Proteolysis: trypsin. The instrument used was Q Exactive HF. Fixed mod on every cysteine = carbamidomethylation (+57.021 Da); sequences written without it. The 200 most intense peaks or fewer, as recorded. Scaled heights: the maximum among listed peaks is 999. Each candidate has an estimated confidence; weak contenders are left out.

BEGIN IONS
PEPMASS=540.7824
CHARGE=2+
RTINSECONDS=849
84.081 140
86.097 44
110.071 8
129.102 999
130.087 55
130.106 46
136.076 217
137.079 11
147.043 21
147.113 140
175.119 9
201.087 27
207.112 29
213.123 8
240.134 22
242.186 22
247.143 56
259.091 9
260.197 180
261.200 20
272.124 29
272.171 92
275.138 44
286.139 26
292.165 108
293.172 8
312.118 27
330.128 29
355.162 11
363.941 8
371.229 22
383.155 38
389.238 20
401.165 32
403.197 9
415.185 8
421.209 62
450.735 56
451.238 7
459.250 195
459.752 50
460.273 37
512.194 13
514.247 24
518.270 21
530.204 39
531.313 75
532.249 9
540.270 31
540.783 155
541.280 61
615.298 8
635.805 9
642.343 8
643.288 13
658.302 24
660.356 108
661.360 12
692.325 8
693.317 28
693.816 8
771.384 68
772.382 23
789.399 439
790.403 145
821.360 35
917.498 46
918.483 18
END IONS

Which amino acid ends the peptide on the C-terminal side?
Lysine, symbol K.

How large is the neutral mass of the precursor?
In daltons, 1079.550, from (m/z − 1.00728) × 2.

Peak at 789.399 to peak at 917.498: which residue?
A residue mass of 128.095, that of lysine (K), matches the observed gap of 128.099.

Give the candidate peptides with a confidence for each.
* YKEEAAELK (99%)

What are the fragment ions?
84.081 is immonium K-NH3 | 86.097 is immonium L/I | 129.102 is y(1)-H2O | 130.087 is y(1)-NH3 | 130.106 is y(1)-H2O 13C | 136.076 is immonium Y | 137.079 is immonium Y 13C | 147.113 is y(1) | 201.087 is internal EA | 242.186 is y(2)-H2O | 259.091 is internal EE | 260.197 is y(2) | 261.200 is y(2) 13C | 272.124 is internal EAA | 275.138 is b(2)-NH3 | 292.165 is b(2) | 293.172 is b(2) 13C | 312.118 is internal EEA-H2O | 330.128 is internal EEA | 371.229 is y(3)-H2O | 389.238 is y(3) | 401.165 is internal EEAA | 403.197 is b(3)-H2O | 421.209 is b(3) | 450.735 is y(8)-NH3²⁺ | 451.238 is y(8)-NH3²⁺ 13C | 459.250 is y(8)²⁺ | 459.752 is y(8)²⁺ 13C | 460.273 is y(4) | 531.313 is y(5) | 540.783 is parent²⁺ | 541.280 is parent²⁺ 13C | 642.343 is y(6)-H2O | 660.356 is y(6) | 661.360 is y(6) 13C | 692.325 is b(6) | 771.384 is y(7)-H2O | 772.382 is y(7)-H2O 13C | 789.399 is y(7) | 790.403 is y(7) 13C | 821.360 is b(7) | 917.498 is y(8)

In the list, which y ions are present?
y1, y2, y3, y4, y5, y6, y7 and y8.

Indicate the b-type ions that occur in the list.
b2, b3, b6 and b7.

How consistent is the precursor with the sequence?
Error in ppm: +0.3 (calculated m/z 540.7822).

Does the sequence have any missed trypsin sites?
1 left uncut: after K2.